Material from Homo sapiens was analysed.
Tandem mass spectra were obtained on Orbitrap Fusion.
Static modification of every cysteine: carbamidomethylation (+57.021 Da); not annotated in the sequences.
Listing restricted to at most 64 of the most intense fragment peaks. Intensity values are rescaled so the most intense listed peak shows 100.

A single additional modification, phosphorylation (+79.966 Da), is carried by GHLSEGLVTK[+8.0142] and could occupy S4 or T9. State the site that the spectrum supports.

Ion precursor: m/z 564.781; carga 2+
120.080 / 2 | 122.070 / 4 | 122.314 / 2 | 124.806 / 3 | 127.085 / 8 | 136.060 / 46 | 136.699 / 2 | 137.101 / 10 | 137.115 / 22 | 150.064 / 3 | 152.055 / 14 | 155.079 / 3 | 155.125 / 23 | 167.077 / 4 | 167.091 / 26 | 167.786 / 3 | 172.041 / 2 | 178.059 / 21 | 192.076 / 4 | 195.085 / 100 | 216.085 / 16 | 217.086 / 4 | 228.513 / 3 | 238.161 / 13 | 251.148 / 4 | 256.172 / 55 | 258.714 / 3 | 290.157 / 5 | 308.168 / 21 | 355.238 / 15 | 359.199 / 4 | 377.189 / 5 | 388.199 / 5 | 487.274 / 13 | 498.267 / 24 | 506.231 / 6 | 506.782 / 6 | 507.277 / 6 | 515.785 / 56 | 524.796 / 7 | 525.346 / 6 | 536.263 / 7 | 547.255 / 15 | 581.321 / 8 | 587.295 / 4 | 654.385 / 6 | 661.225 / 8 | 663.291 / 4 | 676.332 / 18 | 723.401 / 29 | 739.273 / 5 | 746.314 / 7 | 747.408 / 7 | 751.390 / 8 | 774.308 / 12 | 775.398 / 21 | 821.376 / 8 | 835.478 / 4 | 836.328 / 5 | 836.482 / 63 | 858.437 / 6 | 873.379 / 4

y2+ at 256.172, y3+ at 355.238 and b7+ at 774.308 can be explained by S4 but not by T9. Assigned site S4: GHLS[+79.9663]EGLVTK[+8.0142].

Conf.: 99%
Peak annotations: 195.09 = b2+; 836.48 = y8-H3PO4+; 515.79 = precursor-H3PO4++; 256.17 = y2+; 723.40 = y7-H3PO4+; 167.09 = a2+; 155.13 = y1+; 137.12 = y1-H2O+; 775.40 = b8-H3PO4+; 308.17 = b3+; 676.33 = b7-H3PO4+; 355.24 = y3+; 487.27 = y9-H3PO4++; 238.16 = y2-H2O+; 774.31 = b7+; 661.23 = b6+; 821.38 = y7+; 746.31 = a7+; 536.26 = y9++; 654.39 = y6+; 525.35 = y5+; 506.23 = b5-H3PO4+; 377.19 = b4-H3PO4+; 388.20 = b8-H3PO4++; 290.16 = b3-H2O+; 873.38 = b8+; 251.15 = int HL